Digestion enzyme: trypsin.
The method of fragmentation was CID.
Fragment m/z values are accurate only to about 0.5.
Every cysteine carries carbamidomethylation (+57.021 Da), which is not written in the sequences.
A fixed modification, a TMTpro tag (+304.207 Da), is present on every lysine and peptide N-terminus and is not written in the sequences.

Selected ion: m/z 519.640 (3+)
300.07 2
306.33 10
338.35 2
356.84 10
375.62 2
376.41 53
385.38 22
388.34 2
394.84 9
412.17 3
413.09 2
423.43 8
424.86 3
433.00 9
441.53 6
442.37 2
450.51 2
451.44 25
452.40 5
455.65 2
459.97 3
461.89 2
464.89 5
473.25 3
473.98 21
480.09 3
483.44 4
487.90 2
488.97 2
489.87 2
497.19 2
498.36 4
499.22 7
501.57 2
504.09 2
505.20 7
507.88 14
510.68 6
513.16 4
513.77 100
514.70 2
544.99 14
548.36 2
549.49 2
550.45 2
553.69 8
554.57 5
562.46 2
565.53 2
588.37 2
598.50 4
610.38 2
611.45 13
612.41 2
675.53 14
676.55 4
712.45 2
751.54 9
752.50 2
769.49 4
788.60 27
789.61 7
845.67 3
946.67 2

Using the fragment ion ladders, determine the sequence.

The precursor sits at m/z 519.640 with charge 3+, so the neutral mass is 1555.898 Da.

The y ions, taken from the C-terminus, build up from water plus a proton (19.018):
y1 451.44: +432.42 = K(+304.21)
y2 611.45: +160.01 = C(+57.02)
y4 769.49: +158.04 = a gap consistent with A + S, or G + T
Whole peptide (MH+) minus the last y ion: 787.42 = an open gap

b series, reading in from the N-terminus, initial value a proton (1.007):
b1 376.41: +375.40 = A with the terminal +304.21
b ion 562.46: +186.05 = a gap consistent with W, or A + D, or E + G, or S + V
b ion 675.53: +113.07 = L/I
b ion 788.60: +113.07 = L/I
b ion 845.67: +57.07 = G
b ion 946.67: +101.00 = T
Interval from the last b ion to the full peptide (MH+ less H2O): 592.22 = a gap consistent with C(+57.02) + K(+304.21)

Result: A[186.05]LLGTCK, incomplete where a mass is shown. L stands for leucine or isoleucine, which have the same mass.

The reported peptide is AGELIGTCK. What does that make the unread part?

186.05: GE, 186.064 by calculation
The whole peptide comes to 1555.889 Da, against 1555.898 measured.

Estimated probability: 99%
Peak annotations: 306.33 is y2^2, 338.35 is b4^2, 356.84 is y3^2, 376.41 is b1, 385.38 is y4^2, 394.84 is b5^2, 423.43 is b6^2, 433.00 is y5-H2O^2, 451.44 is y1, 452.40 is y1+i, 473.98 is b7^2, 498.36 is y6^2, 513.77 is p-H2O^3, 544.99 is b8-H2O^2, 562.46 is b3, 611.45 is y2, 612.41 is y2+i, 675.53 is b4, 676.55 is b4+i, 751.54 is y4-H2O, 769.49 is y4, 788.60 is b5, 789.61 is b5+i, 845.67 is b6, 946.67 is b7